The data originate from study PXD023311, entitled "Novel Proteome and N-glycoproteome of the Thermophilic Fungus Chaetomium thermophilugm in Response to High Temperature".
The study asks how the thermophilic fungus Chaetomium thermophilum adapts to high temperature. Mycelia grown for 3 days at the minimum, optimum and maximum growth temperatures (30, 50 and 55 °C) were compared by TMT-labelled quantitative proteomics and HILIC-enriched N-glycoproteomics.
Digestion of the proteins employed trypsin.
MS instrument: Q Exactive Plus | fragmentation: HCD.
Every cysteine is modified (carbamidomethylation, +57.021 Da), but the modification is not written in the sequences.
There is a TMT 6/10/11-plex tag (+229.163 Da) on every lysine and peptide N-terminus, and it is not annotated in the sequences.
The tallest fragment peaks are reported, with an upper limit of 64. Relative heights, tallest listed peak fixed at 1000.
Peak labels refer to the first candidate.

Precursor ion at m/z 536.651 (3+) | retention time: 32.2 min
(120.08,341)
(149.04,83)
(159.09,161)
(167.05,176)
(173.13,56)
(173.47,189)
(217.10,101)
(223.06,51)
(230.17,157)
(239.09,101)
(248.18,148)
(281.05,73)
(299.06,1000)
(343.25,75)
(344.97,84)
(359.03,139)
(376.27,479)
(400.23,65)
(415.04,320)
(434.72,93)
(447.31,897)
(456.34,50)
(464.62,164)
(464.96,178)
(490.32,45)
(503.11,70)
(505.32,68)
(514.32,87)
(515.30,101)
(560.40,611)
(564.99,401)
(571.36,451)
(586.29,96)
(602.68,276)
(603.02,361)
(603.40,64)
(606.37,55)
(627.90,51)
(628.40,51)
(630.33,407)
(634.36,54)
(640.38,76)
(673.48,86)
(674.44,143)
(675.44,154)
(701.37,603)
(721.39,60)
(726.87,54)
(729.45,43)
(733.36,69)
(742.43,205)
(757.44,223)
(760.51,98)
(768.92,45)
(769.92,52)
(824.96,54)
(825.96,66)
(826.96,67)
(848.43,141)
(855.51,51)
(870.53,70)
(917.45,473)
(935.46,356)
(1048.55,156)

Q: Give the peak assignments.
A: imm. F (120.08) | whole tag (230.17) | y1 (376.27) | y2 (447.31) | b3 (515.30) | y3 (560.40) | b4 (630.33) | y4 (673.48) | b5 (701.37) | y5 (760.51) | b6 (848.43) | b7-H2O (917.45) | b7 (935.46) | b8 (1048.55)

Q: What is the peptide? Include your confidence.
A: GLDN[Deamidated]AFSILAK - 0.99

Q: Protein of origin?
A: hydroxymethylglutaryl-CoA lyase (CTHT_0015700, G0S221, Chaetomium thermophilum), residues 149 to 159.

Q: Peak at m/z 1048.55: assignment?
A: Peak m/z 1048.55 -> b8: the first 8 residues (GLDNAFSI), charge 1+.

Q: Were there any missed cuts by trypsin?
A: Missed sites: 0.